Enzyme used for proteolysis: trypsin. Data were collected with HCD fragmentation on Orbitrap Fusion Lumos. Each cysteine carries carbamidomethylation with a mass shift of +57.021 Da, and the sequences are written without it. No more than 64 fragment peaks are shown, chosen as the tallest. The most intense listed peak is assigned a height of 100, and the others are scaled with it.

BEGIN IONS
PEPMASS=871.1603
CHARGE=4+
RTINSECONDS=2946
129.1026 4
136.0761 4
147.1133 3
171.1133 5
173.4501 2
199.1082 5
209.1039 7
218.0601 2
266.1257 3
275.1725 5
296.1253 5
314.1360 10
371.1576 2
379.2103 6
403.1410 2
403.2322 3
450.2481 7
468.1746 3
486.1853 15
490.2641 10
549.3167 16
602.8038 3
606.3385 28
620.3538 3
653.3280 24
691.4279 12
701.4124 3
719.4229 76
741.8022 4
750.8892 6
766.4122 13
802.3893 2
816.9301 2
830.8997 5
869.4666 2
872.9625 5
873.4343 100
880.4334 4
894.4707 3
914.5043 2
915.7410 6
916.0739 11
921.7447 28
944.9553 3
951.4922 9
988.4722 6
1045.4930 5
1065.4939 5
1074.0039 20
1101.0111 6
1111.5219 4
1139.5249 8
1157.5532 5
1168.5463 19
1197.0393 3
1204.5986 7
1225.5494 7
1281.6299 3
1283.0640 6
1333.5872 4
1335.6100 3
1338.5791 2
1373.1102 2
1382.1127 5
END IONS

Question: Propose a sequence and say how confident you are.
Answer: AHGLAVGLPTDGDMGNSEVGHNAIGCGQIYSQGAK
Probability: 0.99

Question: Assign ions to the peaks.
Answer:
129.1026,y1-H2O
136.0761,imm Y
147.1133,y1
171.1133,GL internal
199.1082,PT internal
209.1039,b2
218.0601,GC internal
266.1257,b3
275.1725,y3
296.1253,PTD-H2O internal
314.1360,PTD internal
371.1576,PTDG internal
379.2103,b4
403.1410,GCGQ internal
403.2322,y4
450.2481,b5
486.1853,PTDGD internal
490.2641,y5
549.3167,b6
602.8038,b13++
606.3385,b7
653.3280,y6
691.4279,a8
701.4124,b8-H2O
719.4229,b8
766.4122,y7
802.3893,y15++
830.8997,y16++
880.4334,y17++
894.4707,y8
921.7447,y27+++
944.9553,y18++
951.4922,y9
988.4722,y19++
1045.4930,y20++
1065.4939,b22++
1074.0039,y21++
1101.0111,b23++
1111.5219,y10
1139.5249,y22++
1157.5532,b24++
1168.5463,y11
1197.0393,y23++
1204.5986,b13
1225.5494,y24++
1281.6299,y12
1283.0640,y25++
1333.5872,y26++
1373.1102,y27-H2O++
1382.1127,y27++

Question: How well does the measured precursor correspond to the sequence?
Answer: A theoretical m/z of 871.1610 puts the error at -0.8 ppm.

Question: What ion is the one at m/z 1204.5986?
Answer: m/z 1204.5986 is due to b13, that is, the first 13 residues (AHGLAVGLPTDGD), charge 1+.